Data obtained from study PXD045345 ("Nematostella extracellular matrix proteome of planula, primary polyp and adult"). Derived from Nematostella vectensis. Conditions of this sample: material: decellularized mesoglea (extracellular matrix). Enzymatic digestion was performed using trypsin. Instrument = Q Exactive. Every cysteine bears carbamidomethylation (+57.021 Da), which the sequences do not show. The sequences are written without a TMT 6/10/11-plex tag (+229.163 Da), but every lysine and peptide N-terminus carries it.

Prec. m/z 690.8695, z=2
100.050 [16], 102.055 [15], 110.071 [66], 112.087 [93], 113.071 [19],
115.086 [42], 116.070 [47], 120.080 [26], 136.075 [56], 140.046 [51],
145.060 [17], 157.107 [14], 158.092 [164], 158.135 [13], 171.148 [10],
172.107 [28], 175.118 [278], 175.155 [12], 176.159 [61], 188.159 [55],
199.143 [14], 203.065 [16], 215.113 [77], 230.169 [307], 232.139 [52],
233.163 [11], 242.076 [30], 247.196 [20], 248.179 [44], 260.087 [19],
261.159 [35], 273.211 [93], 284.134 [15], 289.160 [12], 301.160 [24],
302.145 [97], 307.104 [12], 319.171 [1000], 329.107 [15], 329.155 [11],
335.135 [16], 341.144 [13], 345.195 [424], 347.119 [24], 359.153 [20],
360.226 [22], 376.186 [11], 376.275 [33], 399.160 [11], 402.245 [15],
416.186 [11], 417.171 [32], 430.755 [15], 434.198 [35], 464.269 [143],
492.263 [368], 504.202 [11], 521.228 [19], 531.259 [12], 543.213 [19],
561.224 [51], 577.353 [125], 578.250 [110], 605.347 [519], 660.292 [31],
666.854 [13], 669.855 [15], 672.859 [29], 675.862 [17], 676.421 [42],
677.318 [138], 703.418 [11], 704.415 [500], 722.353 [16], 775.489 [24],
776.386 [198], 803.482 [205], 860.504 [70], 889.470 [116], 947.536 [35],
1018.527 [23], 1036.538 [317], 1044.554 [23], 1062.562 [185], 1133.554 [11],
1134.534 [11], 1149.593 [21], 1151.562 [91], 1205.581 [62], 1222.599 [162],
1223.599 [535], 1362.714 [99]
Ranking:
* DFIVVGSDSGR - confident
Matched intensity: 76% | Bonds covered: 10 of 10 | Stretches of unproven order: none
Marked peaks:
imm(R-NH3): 112.087
imm(F): 120.080
int. GS: 145.060
y1-H2O: 157.107
y1-NH3: 158.092
int. VV-CO: 171.148
y1: 175.118
int. VV: 199.143
int. SD: 203.065
y2-NH3: 215.113
tag ion: 230.169
y2: 232.139
int. FI-CO: 233.163
int. GSD-H2O: 242.076
int. GSD: 260.087
int. FI: 261.159
y3-H2O: 301.160
y3-NH3: 302.145
y3: 319.171
b1: 345.195
int. GSDS: 347.119
int. VGSD: 359.153
int. FIV: 360.226
y4-H2O: 416.186
y4-NH3: 417.171
y4: 434.198
a2: 464.269
b2: 492.263
y5-NH3: 504.202
y5: 521.228
y6-NH3: 561.224
a3: 577.353
y6: 578.250
b3: 605.347
y7-NH3: 660.292
a4: 676.421
y7: 677.318
b4: 704.415
a5: 775.489
y8: 776.386
b5: 803.482
b6: 860.504
y9: 889.470
b7: 947.536
y10-H2O: 1018.527
y10: 1036.538
b8-H2O: 1044.554
b8: 1062.562
b9: 1149.593